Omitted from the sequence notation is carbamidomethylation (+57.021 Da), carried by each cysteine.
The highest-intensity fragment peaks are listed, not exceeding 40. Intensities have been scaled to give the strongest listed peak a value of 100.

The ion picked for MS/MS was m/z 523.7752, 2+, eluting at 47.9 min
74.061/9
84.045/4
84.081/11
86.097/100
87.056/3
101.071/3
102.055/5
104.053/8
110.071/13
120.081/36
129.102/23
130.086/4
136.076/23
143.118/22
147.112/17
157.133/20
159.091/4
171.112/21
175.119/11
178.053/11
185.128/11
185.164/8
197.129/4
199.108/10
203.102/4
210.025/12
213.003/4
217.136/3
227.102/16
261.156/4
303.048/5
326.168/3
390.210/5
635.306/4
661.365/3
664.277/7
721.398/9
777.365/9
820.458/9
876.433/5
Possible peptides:
- VAVLNCWGK - 99%
Modified residues: only the fixed ones
Molecular formula: C47H75N13O12S
Theoretical neutral mass: 1045.5379 Da
Precursor error: -1.9 ppm
Intensity explained: 48%
Cleavages seen: 5 of 8
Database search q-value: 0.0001
Order not fixed by the main ion series: V1-A2, N5-C6, W7-G8
Ions assigned:
84.081: K-NH3 immonium
86.097: L/I immonium
87.056: N immonium
129.102: y1-H2O
130.086: y1-NH3
143.118: a2
147.112: y1
159.091: W immonium
171.112: b2
390.210: y3
664.277: y5
777.365: y6
876.433: y7

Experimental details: The sample: organism: human gut metagenome; material: feces; clinical group: healthy; extract: protein fraction from sequential DNA/RNA/protein extraction, in-gel tryptic digest. Proteins were cut into peptides with trypsin. The mass spectrometer used for acquisition was Q Exactive HF.